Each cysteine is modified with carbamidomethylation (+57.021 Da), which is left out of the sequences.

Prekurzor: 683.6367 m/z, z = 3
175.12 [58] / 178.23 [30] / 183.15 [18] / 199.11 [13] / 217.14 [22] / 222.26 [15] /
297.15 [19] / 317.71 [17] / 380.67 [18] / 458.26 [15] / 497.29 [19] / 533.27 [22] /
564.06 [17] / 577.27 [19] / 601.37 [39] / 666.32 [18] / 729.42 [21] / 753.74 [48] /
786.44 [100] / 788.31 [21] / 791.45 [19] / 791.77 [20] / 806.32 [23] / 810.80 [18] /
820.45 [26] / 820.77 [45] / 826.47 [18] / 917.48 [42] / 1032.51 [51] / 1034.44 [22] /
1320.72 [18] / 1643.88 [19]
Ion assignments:
* 175.12 = y1 +R
* 601.37 = y5
* 729.42 = y6 +Q
* 786.44 = y7 +G
* 917.48 = y8 +M
* 1032.51 = y9 +D
* 577.27 = b5
* 806.32 = b7-98
* 1034.44 = b9-98
First choice: ADRFSS[Phospho]CIDMGQELLAR
Probability: 0.90
Also possible: ADRFS[Phospho]SCIDMGQELLAR (0.05)
Positional isomers that this scan does not fully resolve.
Modifications: phosphorylation on S6; Molecular formula: C81H134N25O31PS2; Calculated monoisotopic mass: 2047.8857 Da; Mass error: +1.3 ppm; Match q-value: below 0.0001

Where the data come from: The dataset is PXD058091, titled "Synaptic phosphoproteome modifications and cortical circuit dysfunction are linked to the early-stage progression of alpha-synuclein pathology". Sample: Mus musculus. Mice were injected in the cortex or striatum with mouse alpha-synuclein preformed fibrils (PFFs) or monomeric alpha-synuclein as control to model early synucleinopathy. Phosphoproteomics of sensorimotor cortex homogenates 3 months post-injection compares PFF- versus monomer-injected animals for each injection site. Protein cleavage by trypsin. The mass spectrometer used was Orbitrap Fusion Lumos, with HCD as the fragmentation method.